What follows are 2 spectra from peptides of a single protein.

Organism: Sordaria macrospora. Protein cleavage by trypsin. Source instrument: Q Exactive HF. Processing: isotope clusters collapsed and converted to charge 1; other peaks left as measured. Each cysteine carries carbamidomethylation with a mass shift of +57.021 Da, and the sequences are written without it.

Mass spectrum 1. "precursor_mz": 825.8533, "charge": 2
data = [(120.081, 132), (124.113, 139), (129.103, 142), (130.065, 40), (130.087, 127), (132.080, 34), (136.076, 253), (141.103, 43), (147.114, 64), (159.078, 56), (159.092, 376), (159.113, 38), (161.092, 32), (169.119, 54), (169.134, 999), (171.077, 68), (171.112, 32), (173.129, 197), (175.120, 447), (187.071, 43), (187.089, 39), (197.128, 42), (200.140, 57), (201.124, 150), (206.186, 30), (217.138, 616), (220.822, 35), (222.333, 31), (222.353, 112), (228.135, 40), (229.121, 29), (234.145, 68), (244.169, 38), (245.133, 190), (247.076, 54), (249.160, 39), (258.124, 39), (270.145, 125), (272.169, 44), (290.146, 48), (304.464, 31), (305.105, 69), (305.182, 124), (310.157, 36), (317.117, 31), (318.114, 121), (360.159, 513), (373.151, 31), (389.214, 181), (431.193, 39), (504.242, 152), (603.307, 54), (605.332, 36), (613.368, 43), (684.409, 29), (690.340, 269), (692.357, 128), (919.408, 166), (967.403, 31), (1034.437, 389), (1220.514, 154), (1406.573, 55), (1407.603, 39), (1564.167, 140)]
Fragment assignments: 175.120 (y1), 290.146 (y2), 389.214 (y3), 504.242 (y4), 603.307 (y5), 690.340 (y6), 919.408 (y8), 1034.437 (y9), 1220.514 (y10), 1406.573 (y12), 245.133 (b2), 360.159 (b3), 431.193 (b4), 217.138 (a2), 159.078 (int(DA-CO)), 187.071 (int(DA)), 247.076 (int(MD)), 258.124 (int(AW)), 318.114 (int(MDA)), 373.151 (int(DAW)), 159.092 (immonium W)
Proposed peptide: LMDAWDNDSVDVDR
Certainty: very strong

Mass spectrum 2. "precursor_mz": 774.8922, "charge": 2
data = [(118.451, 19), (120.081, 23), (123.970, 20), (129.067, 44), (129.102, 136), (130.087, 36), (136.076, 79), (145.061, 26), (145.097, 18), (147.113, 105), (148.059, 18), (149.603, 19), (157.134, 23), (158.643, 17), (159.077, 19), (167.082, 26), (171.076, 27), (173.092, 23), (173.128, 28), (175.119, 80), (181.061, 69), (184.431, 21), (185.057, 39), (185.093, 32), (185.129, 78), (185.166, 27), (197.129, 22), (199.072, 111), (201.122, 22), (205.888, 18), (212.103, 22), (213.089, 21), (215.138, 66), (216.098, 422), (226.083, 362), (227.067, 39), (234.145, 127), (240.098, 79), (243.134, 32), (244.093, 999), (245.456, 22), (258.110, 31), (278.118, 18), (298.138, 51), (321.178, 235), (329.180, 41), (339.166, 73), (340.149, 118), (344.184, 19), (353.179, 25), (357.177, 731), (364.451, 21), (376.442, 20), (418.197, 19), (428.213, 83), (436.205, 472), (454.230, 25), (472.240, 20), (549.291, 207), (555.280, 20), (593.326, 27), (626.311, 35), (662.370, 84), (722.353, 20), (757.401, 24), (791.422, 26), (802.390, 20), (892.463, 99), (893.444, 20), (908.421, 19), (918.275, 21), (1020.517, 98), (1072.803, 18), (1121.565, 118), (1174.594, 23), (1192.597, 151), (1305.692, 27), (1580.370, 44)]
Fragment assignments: 147.113 (y1), 234.145 (y2), 321.178 (y3), 436.205 (y4), 549.291 (y5), 662.370 (y6), 791.422 (y7), 892.463 (y8), 1020.517 (y10), 1121.565 (y11), 1192.597 (y12), 1305.692 (y13), 244.093 (b2), 357.177 (b3), 428.213 (b4), 129.102 (y1-H2O), 130.087 (y1-NH3), 418.197 (y4-H2O), 1174.594 (y12-H2O), 226.083 (b2-H2O), 227.067 (b2-NH3), 339.166 (b3-H2O), 340.149 (b3-NH3), 216.098 (a2), 329.180 (a3), 129.067 (int(GA)), 145.097 (int(AT-CO)), 157.134 (int(LA-CO)), 159.077 (int(TG)), 173.092 (int(AT)), 185.129 (int(LA)), 215.138 (int(EL-CO)), 243.134 (int(EL)), 344.184 (int(TEI))
Proposed peptide: NELATGATEIIN(+0.98)SSK
Certainty: very strong

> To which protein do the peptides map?
Uncharacterized protein (SMACR_02856, A0A8S8ZPR3).

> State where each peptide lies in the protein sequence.
NELATGATEIINSSK (427-441), LMDAWDNDSVDVDR (489-502).

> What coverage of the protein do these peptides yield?
Coverage 4% (29/794 residues).